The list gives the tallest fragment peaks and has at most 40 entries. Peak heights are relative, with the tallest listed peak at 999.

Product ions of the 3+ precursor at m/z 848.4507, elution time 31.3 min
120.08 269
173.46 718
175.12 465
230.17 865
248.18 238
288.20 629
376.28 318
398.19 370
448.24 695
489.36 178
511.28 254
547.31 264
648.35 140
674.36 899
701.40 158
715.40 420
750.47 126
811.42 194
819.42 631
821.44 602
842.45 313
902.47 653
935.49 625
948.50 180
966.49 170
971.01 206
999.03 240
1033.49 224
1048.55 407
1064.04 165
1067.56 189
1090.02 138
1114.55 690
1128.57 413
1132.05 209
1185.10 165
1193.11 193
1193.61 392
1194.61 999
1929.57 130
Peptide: (tmt)-W(diox)VTYFNK(tmt)PDIDAWELR - 0.90
PTMs: a TMT 6/10/11-plex tag on the N-terminus, dioxidation on W1 and a TMT 6/10/11-plex tag on K7
Formula: C114[13C]8H177N25[15N]2O32
Calculated monoisotopic mass: 2542.3262 Da
Error: +1.6 ppm
Intensity explained: 63%
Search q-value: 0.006
Protein match: Cytochrome c oxidase subunit 5A, mitochondrial (COX5A, P20674)
Measured neutral mass: 2542.330 Da
Residues the ladder does not order: F5-K7, P8-D9, I10-D11
Peak annotations:
120.08 269 imm(F)
173.46 718 n/a
175.12 465 y1
230.17 865 cleaved tag
248.18 238 n/a
288.20 629 y2
376.28 318 n/a
398.19 370 n/a
448.24 695 b1
489.36 178 n/a
511.28 254 n/a
547.31 264 b2
648.35 140 b3
674.36 899 y5
701.40 158 n/a
715.40 420 b7++
750.47 126 n/a
811.42 194 b4
819.42 631 n/a
821.44 602 b9++
842.45 313 p-H2O+++
902.47 653 y7
935.49 625 b11++
948.50 180 y13++
966.49 170 n/a
971.01 206 b12++
999.03 240 y14++
1033.49 224 n/a
1048.55 407 y15++
1064.04 165 b13++
1067.56 189 n/a
1090.02 138 n/a
1114.55 690 y9
1128.57 413 b14++
1132.05 209 n/a
1185.10 165 b15++
1193.11 193 n/a
1193.61 392 n/a
1194.61 999 n/a
1929.57 130 n/a

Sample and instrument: This one is from Homo sapiens. Conditions of this sample: material: sperm from semen; clinical group: normal. The proteins were cleaved with trypsin. How were the spectra acquired? On Orbitrap Fusion, using HCD.